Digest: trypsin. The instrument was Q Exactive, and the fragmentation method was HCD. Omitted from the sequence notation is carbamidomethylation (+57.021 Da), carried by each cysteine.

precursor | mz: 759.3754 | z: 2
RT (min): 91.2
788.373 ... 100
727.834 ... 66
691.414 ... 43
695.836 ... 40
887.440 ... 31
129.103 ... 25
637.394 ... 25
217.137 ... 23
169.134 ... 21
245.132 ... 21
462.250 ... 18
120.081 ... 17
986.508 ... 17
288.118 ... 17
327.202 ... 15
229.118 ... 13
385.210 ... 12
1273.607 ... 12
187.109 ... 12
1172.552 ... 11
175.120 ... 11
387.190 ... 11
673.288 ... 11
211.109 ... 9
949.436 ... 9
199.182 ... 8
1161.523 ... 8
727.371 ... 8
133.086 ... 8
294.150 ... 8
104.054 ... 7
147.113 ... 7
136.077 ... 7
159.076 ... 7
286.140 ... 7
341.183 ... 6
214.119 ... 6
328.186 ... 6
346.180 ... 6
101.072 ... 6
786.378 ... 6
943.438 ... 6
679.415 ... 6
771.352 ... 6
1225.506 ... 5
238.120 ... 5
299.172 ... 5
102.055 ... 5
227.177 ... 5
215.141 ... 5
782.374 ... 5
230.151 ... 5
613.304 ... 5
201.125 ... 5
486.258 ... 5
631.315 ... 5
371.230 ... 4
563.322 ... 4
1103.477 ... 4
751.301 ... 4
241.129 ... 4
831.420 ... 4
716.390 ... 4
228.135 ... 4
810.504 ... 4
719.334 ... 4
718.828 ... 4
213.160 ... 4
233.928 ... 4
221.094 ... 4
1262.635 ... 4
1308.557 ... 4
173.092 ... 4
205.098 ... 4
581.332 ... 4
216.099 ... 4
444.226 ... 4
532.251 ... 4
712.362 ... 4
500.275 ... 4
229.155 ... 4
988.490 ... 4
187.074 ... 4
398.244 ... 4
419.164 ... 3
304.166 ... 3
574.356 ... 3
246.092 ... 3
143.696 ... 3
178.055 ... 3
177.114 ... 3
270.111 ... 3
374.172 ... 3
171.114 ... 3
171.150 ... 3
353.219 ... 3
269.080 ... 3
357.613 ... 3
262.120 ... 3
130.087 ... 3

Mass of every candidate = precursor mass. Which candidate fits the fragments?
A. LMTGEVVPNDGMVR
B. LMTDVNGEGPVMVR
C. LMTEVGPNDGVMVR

The answer is A. Looking at matched b and y ions, we get 11 for A, 5 for B and 8 for C.

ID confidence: confident
Assignments:
175.12,y1
462.25,y4
788.37,y7
887.44,y8
444.23,y8 2+
986.51,y9
1273.61,y12
245.13,b2
346.18,b3
532.25,b5
631.32,b6
771.35,y7-NH3
613.30,b6-H2O
712.36,b7-H2O
217.14,a2
270.11,internal TGE-H2O
286.14,internal GEV
288.12,internal TGE
328.19,internal EVV
385.21,internal GEVV
387.19,internal TGEV
419.16,internal MTGE
102.06,imm. E
104.05,imm. M